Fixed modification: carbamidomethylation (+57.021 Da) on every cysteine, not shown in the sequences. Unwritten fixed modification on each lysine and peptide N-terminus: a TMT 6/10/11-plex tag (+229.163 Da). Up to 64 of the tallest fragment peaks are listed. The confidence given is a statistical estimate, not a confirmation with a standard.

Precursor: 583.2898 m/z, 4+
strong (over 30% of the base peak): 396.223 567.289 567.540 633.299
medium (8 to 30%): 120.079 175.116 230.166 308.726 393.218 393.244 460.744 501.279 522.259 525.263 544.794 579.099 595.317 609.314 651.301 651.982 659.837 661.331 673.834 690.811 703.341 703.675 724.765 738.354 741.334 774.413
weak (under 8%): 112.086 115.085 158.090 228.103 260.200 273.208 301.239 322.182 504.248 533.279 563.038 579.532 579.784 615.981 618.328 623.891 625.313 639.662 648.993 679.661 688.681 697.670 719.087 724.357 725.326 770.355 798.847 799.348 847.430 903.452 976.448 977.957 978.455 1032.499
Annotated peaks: 175.116 y1, 322.182 y2, 393.218 y3, 522.259 y4, 396.223 y6++, 460.744 y7++, 525.263 y8++, 633.299 y10++, 690.811 y11++, 741.334 y12++, 798.847 y13++, 651.982 y14+++, 533.279 b5++, 770.355 b9++, 158.090 y1-NH3, 504.248 y4-H2O, 661.331 y5-NH3, 774.413 y6-NH3, 903.452 y7-NH3, 1032.499 y8-NH3, 567.289 precursor-CH4SO++++, 112.086 imm. R-NH3, 120.079 imm. F, 230.166 intact tag, 567.540 precursor-CH4SO++++ iso1, 799.348 y13++ iso1
First choice: M(ox)KDTDSEEEIREAFR - 0.99
Molecular formula: C92[13C]8H162N24[15N]2O35S; Intensity explained: 59%; Residues whose order the peaks leave open: S6-E7, I10-R11

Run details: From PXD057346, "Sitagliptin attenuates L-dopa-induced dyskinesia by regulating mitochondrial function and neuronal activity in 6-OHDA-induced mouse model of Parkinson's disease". The sample originates from Mus musculus. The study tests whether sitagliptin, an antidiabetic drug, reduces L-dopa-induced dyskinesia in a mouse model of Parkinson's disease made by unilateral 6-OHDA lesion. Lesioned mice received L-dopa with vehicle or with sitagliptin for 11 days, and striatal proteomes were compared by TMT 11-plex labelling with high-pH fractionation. The peptides result from digestion with trypsin. MS2 spectra: HCD, acquired on Orbitrap Exploris 240.